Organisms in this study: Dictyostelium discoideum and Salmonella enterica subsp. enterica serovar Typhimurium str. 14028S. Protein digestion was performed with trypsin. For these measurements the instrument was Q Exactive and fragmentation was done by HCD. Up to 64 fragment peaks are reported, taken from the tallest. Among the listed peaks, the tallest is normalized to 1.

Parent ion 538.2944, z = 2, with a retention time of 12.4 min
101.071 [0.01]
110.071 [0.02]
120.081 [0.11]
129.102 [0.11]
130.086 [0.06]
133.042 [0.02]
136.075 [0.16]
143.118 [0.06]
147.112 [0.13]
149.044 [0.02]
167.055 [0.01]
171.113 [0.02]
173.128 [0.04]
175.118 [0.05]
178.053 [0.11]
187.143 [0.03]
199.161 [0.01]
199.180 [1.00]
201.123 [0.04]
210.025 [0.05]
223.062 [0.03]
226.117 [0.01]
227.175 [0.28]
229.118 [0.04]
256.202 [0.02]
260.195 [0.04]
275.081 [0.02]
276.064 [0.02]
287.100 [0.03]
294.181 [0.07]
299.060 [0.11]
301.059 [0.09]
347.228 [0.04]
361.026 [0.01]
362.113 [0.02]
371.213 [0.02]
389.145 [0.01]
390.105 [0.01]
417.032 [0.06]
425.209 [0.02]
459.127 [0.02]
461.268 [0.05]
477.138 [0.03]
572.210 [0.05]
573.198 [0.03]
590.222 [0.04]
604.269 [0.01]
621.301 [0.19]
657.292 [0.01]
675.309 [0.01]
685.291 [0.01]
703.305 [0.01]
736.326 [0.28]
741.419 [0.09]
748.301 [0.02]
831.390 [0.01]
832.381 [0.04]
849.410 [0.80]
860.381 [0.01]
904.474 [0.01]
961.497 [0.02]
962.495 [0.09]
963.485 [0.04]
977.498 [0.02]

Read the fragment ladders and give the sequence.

The precursor appears at m/z 538.2944 with charge 2+; its neutral mass is 1074.574 Da.

y ions read from the C-terminal end; the starting point is water plus a proton (19.018):
y1 147.112: +128.094 = K
y2 260.195: +113.083 = L/I
y3 347.228: +87.033 = S
y4 461.268: +114.040 = N
y5 621.301: +160.033 = C(+57.02)
y6 736.326: +115.025 = D
y7 849.410: +113.084 = L/I
y8 962.495: +113.085 = L/I
What remains between the final y ion and the whole peptide (MH+)? 113.09 = L/I

Sequence matched: LILDC[+57.0215]NSLK (theoretical mass 1074.574 Da). Telling L from I takes more than these masses.

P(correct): 0.99
Labelled peaks:
| m/z | ion |
|---|---|
| 129.102 | y1-H2O+ |
| 130.086 | y1-NH3+ |
| 133.042 | immonium C(cam) |
| 147.112 | y1+ |
| 173.128 | SL-CO internal |
| 199.180 | a2+ |
| 201.123 | SL internal |
| 227.175 | b2+ |
| 229.118 | LD internal |
| 260.195 | y2+ |
| 275.081 | C[+57.0215]N internal |
| 276.064 | DC[+57.0215] internal |
| 347.228 | y3+ |
| 362.113 | C[+57.0215]NS internal |
| 389.145 | LDC[+57.0215] internal |
| 390.105 | DC[+57.0215]N internal |
| 425.209 | y7++ |
| 461.268 | y4+ |
| 477.138 | DC[+57.0215]NS internal |
| 604.269 | y5-NH3+ |
| 621.301 | y5+ |
| 736.326 | y6+ |
| 832.381 | y7-NH3+ |
| 849.410 | y7+ |
| 962.495 | y8+ |